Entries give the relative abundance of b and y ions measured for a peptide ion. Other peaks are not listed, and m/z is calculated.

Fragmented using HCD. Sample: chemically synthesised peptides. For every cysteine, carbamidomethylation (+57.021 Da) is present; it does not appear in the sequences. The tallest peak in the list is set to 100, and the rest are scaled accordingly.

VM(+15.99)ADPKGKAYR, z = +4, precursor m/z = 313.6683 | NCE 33
175.1190 40 y1
247.1111 25 b2
269.1608 4 y4++
273.8327 19 y7+++
297.6715 12 y5++
318.1482 4 b3
338.1823 44 y2
361.7190 31 y6++
409.2194 79 y3
410.2454 19 y7++
433.1751 7 b4
537.3143 19 y4
594.3358 100 y5
722.4308 8 y6

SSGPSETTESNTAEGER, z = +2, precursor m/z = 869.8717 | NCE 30
361.1830 30 y3
490.2256 18 y4
545.2202 11 b6
561.2627 18 y5
662.3104 17 y6
754.3290 66 y14++
776.3533 21 y7
782.8397 79 y15++
826.3557 15 y16++
863.3854 67 y8
992.4279 36 y9
1093.4756 62 y10
1194.5233 100 y11
1323.5659 20 y12

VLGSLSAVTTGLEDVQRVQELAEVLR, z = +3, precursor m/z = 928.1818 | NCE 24
175.1190 5 y1
213.1598 44 b2
270.1812 12 b3
288.2030 1 y2
357.2133 24 b4
387.2714 1 y3
470.2973 27 b5
479.2718 5 y8++
557.3293 8 b6
587.3511 2 y5
606.8566 5 y10++
628.3665 20 b7
670.8859 4 y11++
700.4352 1 y6
720.4201 9 y12++
727.4349 18 b8
777.9335 7 y13++
828.4825 6 b9
829.4778 3 y7
842.4548 13 y14++
898.9969 12 y15++
913.5045 5 b18++
927.5076 50 y16++
957.5364 4 y8
977.5338 2 b19++
978.0314 37 y17++
1028.5553 96 y18++
1078.0895 66 y19++
1098.5972 1 b21++
1113.6080 50 y20++
1157.1240 100 y21++
1198.6370 2 b23++
1213.6661 29 y22++
1257.1821 6 y23++
1285.6929 69 y24++
1342.2349 2 y25++

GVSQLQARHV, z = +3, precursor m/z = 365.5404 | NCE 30
118.0863 5 y1
157.0972 30 b2
241.6453 1 y4++
244.1292 1 b3
255.1452 23 y2
305.6746 5 y5++
362.2166 15 y6++
411.2463 14 y3
426.2459 2 y7++
469.7620 18 y8++
482.2834 58 y4
610.3420 86 y5
684.3675 10 b7
723.4260 100 y6
851.4846 1 y7

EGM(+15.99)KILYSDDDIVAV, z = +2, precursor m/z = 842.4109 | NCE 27
118.0863 7 y1
189.1234 31 y2
288.1918 14 y3
334.1067 3 b3
462.2017 4 b4
575.2858 17 b5
642.2767 100 b11++
688.3698 28 b6
698.8187 43 b12++
748.3529 13 b13++
851.4332 23 b7
938.4652 4 b8
996.4520 3 y9
1053.4921 4 b9
1168.5190 3 b10
1283.5460 69 b11
1396.6301 34 b12
1495.6985 7 b13